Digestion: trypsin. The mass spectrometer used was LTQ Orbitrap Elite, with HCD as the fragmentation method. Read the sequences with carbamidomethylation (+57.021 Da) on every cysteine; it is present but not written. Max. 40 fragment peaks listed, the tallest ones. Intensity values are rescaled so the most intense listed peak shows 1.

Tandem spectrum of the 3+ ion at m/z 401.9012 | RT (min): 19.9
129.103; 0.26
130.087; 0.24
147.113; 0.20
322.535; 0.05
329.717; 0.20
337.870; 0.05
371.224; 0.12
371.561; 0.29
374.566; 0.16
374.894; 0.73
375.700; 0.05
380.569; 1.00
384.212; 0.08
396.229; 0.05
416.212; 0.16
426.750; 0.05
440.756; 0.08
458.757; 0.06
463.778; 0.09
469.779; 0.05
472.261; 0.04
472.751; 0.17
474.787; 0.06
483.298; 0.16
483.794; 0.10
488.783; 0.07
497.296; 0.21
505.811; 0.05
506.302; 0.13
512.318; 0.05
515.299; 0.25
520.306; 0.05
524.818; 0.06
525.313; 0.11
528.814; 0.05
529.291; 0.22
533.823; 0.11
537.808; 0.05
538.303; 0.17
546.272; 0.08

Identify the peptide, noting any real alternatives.
M[Oxidation]IREERLLK
Reliability: near certain

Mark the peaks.
y1-H2O = 129.103, y1-NH3 = 130.087, y1 = 147.113, y5²⁺ = 329.717, precursor-CH4SO³⁺ = 380.569, precursor-NH3³⁺ = 396.229, b6²⁺ = 416.212, y7-NH3²⁺ = 463.778, b7²⁺ = 472.751, int(ERLL) = 512.318, b8²⁺ = 529.291, b4 = 546.272

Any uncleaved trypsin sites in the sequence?
The missed-cleavage count is 2, with no cut after R3 and R6.

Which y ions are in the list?
y1 and y5.

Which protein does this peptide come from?
Large ribosomal subunit protein uL23 (rplW, P0ADZ2), residues 1 to 9.